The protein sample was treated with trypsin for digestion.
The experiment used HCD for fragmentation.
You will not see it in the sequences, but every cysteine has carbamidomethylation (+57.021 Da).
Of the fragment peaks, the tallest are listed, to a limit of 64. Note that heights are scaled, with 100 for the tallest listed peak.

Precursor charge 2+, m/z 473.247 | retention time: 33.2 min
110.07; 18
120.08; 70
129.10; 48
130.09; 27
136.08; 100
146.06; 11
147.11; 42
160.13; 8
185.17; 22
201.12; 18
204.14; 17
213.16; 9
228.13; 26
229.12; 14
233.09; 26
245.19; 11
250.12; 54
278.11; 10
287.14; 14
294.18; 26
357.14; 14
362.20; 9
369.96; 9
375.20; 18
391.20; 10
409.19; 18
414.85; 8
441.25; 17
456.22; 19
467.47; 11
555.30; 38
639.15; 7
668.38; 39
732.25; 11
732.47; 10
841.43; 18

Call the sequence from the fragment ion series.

Precursor (2+) at m/z 473.247: neutral mass 944.479 Da.

y series, read from the C-terminus, starting from water plus a proton (19.018):
y1 147.11: +128.09 = K
y2 294.18: +147.07 = F
y3 441.25: +147.07 = F
y4 555.30: +114.05 = N
y5 668.38: +113.08 = L/I
Delta (MH+ - last y): 277.11 = tentatively N + Y, order unknown

b series, reading in from the N-terminus, initial value a proton (1.007):
b2 278.11: +277.10 = tentatively N + Y, order unknown
b3 391.20: +113.09 = L/I

Together the steps give {277.10}LNFFK, with each open stretch written as its mass. I and L are not distinguished.

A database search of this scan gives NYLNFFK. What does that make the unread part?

NY weighs 277.106, for the gap of 277.10.
Whole peptide: calculated 944.476 Da, measured 944.479.

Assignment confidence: 99%
Fragment annotation: 120.08 immonium F; 129.10 y1-18; 130.09 y1-17; 136.08 immonium Y; 147.11 y1; 228.13 LN internal; 250.12 a2; 278.11 b2; 294.18 y2; 375.20 LNF internal; 391.20 b3; 441.25 y3; 555.30 y4; 668.38 y5